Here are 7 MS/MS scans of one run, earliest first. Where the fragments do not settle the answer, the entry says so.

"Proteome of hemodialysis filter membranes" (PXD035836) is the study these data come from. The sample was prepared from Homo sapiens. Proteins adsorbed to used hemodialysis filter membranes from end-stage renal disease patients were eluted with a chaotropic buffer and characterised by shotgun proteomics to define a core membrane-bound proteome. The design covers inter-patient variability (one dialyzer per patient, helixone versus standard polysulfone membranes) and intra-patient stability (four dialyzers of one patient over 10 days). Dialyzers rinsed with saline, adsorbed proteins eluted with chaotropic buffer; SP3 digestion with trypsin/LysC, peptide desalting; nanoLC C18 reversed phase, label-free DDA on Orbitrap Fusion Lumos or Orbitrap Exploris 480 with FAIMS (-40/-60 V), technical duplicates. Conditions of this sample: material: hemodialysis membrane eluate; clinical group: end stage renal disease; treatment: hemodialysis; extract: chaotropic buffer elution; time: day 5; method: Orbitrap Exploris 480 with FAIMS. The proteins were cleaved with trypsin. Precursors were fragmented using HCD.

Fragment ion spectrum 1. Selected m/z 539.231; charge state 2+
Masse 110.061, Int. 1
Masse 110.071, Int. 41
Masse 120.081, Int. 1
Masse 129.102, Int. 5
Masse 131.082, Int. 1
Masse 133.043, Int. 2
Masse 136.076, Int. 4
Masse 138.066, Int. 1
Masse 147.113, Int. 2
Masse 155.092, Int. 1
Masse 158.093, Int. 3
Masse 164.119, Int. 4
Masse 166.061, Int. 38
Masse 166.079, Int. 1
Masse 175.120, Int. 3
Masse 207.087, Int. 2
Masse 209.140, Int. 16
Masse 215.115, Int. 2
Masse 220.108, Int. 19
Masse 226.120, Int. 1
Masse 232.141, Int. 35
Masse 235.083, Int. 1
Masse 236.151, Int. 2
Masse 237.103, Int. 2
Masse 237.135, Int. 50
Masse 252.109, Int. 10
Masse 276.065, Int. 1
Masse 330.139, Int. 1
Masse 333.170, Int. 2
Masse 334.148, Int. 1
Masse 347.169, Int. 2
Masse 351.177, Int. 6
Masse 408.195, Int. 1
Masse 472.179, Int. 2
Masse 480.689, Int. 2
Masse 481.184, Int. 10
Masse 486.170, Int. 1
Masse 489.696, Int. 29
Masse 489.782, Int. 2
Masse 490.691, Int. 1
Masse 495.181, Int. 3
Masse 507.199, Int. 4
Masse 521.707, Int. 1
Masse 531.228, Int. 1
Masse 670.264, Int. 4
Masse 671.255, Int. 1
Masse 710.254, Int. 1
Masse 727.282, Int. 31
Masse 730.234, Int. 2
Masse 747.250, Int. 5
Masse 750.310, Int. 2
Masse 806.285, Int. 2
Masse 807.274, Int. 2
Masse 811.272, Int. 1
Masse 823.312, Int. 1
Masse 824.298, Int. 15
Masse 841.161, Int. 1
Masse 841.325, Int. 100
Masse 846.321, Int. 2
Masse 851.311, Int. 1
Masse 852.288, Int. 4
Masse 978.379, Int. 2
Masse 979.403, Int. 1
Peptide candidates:
1. VHNGYC(cam)DGR (99%)
Interpreted peaks:
- 175.12: y1
- 232.14: y2
- 347.17: y3
- 507.20: y4
- 670.26: y5
- 727.28: y6
- 841.33: y7
- 978.38: y8
- 489.70: y8 2+
- 237.14: b2
- 351.18: b3
- 408.20: b4
- 846.32: b7
- 158.09: y1-NH3
- 215.12: y2-NH3
- 330.14: y3-NH3
- 710.25: y6-NH3
- 823.31: y7-H2O
- 824.30: y7-NH3
- 480.69: y8-H2O 2+
- 481.18: y8-NH3 2+
- 333.17: b3-H2O
- 334.15: b3-NH3
- 209.14: a2
- 252.11: internal HN
- 276.07: internal C(cam)D
- 110.07: imm H
- 133.04: imm C(cam)
- 136.08: imm Y

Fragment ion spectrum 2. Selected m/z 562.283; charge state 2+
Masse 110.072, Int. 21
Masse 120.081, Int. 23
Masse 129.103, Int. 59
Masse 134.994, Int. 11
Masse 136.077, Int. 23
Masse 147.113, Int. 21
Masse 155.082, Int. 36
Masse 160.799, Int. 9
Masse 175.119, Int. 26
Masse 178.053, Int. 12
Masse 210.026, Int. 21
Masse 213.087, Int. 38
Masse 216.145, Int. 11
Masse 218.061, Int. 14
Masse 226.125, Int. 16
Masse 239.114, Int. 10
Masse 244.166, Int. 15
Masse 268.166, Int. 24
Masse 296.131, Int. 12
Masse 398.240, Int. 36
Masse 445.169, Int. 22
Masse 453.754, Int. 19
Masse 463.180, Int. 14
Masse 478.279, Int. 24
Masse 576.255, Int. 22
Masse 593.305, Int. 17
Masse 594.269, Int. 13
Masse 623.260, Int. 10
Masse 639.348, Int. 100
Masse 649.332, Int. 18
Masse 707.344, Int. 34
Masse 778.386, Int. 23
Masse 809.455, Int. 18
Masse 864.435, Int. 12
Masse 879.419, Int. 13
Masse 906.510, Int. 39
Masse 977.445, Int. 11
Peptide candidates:
1. GC(cam)PGLP(ox)GAPGPK (70%)
Interpreted peaks:
- 147.11: y1
- 244.17: y2
- 398.24: y4
- 639.35: y7
- 809.46: y9
- 906.51: y10
- 453.75: y10 2+
- 218.06: b2
- 977.45: b11
- 129.10: y1-H2O
- 268.17: internal PGL

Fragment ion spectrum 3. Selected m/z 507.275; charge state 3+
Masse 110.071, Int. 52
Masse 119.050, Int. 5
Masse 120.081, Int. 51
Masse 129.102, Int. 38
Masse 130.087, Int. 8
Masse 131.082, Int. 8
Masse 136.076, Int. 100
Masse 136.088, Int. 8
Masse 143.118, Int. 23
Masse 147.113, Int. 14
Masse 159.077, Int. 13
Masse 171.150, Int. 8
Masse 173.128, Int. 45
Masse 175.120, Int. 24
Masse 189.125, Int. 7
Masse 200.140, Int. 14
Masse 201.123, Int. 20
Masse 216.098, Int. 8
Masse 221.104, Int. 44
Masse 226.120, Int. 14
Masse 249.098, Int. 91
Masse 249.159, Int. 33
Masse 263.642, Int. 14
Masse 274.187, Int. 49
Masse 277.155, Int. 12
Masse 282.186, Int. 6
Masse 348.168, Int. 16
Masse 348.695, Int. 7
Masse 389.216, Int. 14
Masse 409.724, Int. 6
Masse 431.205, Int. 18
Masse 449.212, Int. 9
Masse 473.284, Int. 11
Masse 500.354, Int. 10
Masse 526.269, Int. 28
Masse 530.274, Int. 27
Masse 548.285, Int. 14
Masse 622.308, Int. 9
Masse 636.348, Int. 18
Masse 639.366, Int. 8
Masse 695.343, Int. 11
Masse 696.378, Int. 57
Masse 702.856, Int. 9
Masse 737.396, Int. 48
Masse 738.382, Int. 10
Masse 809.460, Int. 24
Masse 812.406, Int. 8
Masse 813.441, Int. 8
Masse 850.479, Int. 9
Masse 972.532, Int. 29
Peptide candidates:
1. (pyro)-EHVTVYLGLHDVR (65%)
Interpreted peaks:
- 175.12: y1
- 274.19: y2
- 389.22: y3
- 526.27: y4
- 263.64: y4 2+
- 639.37: y5
- 696.38: y6
- 348.70: y6 2+
- 809.46: y7
- 972.53: y8
- 636.35: y11 2+
- 249.10: b2
- 348.17: b3
- 449.21: b4
- 548.29: b5
- 431.21: b4-H2O
- 530.27: b5-H2O
- 221.10: a2
- 173.13: internal VT-CO
- 201.12: internal VT
- 249.16: internal YL-CO
- 277.16: internal YL
- 110.07: imm H
- 136.08: imm Y

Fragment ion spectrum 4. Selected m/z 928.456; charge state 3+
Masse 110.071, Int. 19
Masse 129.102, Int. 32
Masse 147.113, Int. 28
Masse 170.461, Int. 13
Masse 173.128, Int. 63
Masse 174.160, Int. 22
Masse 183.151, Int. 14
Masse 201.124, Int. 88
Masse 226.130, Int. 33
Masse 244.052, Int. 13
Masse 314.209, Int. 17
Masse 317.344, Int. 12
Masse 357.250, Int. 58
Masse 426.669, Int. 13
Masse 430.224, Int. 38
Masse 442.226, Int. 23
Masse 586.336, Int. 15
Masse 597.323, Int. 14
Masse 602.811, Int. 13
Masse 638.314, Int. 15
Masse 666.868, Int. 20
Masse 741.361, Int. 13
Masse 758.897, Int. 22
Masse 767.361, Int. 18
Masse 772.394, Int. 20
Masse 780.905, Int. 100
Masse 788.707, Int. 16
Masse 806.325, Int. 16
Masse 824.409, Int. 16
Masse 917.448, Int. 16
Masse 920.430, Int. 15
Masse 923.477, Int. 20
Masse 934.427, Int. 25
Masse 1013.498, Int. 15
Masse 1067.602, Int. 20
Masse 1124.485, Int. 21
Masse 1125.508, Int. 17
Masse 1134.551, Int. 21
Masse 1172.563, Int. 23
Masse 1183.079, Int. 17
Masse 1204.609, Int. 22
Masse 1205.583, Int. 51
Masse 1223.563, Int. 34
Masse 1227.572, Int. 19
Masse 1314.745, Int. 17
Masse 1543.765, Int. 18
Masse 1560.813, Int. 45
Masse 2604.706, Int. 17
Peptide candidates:
1. SLLSNVEGDNAVPMQHNNRPTQPLK plus an aluminium ion in place of three protons (+23.958 Da), site not determined (40%)
Interpreted peaks:
- 147.11: y1
- 357.25: y3
- 1067.60: y9
- 666.87: y11 2+
- 1560.81: y13
- 780.91: y13 2+
- 201.12: b2
- 314.21: b3
- 767.36: b7
- 1124.49: b11
- 1223.56: b12
- 129.10: y1-H2O
- 1543.77: y13-NH3
- 772.39: y13-NH3 2+
- 1183.08: y21-H2O 2+
- 597.32: b6-NH3
- 173.13: a2
- 110.07: imm H

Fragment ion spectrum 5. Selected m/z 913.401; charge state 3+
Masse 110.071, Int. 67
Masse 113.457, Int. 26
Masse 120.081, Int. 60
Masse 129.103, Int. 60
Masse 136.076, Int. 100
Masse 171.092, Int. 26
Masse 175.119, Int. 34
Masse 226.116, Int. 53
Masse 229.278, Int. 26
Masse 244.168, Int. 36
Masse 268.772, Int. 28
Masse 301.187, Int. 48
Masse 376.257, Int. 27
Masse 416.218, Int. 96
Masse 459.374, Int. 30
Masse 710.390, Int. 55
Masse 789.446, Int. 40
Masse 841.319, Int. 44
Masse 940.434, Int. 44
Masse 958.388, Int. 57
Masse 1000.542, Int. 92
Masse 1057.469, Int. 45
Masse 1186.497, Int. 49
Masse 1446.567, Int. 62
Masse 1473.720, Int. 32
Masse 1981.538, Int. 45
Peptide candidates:
1. EEYGHNEVVEYDC(cam)NPNFIIN(deam)GPK (90%)
Interpreted peaks:
- 244.17: y2
- 301.19: y3
- 416.22: y4
- 789.45: y7
- 1000.54: y9
- 940.43: y16 2+
- 958.39: b8
- 1057.47: b9
- 1186.50: b10
- 129.10: y1-H2O
- 841.32: b7-H2O
- 1446.57: b12-H2O
- 110.07: imm H
- 120.08: imm F
- 136.08: imm Y

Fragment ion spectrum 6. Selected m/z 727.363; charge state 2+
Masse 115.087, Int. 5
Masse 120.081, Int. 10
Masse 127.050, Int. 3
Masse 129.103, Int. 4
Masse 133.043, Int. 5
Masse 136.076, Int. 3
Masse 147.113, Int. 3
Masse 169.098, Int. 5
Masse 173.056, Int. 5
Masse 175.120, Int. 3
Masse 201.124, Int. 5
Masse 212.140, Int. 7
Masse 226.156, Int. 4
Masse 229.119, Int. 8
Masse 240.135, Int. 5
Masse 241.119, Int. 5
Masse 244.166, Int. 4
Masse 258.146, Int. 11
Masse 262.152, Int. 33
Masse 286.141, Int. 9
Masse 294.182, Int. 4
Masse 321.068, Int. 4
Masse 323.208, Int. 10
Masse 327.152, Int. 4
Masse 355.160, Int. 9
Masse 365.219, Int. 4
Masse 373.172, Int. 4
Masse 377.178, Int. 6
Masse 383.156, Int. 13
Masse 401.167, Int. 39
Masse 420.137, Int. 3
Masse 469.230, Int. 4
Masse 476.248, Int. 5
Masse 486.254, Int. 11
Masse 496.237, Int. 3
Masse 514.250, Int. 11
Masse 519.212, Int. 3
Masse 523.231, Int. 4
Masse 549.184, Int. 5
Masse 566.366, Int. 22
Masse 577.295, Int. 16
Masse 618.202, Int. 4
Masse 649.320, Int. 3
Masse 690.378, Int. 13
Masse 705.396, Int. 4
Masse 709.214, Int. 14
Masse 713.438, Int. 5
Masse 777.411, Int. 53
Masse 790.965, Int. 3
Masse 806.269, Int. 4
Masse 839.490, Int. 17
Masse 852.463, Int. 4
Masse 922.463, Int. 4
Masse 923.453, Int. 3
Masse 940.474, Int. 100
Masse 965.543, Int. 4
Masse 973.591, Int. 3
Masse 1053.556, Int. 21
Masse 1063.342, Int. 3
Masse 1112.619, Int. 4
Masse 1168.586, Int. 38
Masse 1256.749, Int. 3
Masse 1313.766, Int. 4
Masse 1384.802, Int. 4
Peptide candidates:
1. N(deam)GIDIYSLTVDSR (99%)
Interpreted peaks:
- 175.12: y1
- 262.15: y2
- 377.18: y3
- 476.25: y4
- 577.30: y5
- 690.38: y6
- 777.41: y7
- 940.47: y8
- 1053.56: y9
- 1168.59: y10
- 173.06: b2
- 286.14: b3
- 401.17: b4
- 514.25: b5
- 922.46: y8-H2O
- 923.45: y8-NH3
- 383.16: b4-H2O
- 496.24: b5-H2O
- 258.15: a3
- 373.17: a4
- 486.25: a5
- 201.12: internal SL
- 229.12: internal ID
- 136.08: imm Y

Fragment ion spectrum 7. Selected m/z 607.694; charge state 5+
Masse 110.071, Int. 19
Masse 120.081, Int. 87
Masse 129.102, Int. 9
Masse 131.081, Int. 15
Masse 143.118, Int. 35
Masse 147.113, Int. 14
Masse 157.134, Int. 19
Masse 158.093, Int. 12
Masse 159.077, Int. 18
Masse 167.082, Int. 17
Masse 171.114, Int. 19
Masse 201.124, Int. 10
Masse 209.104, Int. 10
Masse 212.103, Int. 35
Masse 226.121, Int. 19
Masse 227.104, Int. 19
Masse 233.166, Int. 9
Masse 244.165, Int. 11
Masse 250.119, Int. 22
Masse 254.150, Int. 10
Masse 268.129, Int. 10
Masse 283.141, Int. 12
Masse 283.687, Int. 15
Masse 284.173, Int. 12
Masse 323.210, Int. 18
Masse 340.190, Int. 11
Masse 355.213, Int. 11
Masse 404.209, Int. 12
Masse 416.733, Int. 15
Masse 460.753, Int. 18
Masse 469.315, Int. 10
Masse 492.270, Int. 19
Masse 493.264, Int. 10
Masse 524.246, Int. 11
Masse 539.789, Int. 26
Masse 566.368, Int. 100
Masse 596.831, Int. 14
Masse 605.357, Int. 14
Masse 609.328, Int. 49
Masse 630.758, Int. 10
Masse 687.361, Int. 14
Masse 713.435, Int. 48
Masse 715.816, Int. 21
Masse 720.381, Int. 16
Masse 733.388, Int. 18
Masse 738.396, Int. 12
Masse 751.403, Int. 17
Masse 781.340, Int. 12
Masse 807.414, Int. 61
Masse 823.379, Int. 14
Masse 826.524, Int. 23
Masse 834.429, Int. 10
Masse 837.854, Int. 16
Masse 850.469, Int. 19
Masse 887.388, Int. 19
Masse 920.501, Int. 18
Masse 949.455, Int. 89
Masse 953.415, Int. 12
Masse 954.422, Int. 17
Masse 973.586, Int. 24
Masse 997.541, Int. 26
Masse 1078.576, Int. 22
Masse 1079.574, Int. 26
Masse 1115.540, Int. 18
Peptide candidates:
1. VADALTNAVAHVDDMPNALSALSDLHAHK, carrying a calcium ion in place of two protons (+37.947 Da) at an undetermined site (40%)
Interpreted peaks:
- 147.11: y1
- 284.17: y2
- 355.21: y3
- 492.27: y4
- 605.36: y5
- 720.38: y6
- 807.41: y7
- 404.21: y7 2+
- 920.50: y8
- 460.75: y8 2+
- 1078.58: y10
- 539.79: y10 2+
- 171.11: b2
- 715.82: b14 2+
- 781.34: b15 2+
- 129.10: y1-H2O
- 268.13: b3-H2O
- 143.12: a2
- 283.14: internal PNA
- 110.07: imm H
- 1079.57: y10 M+1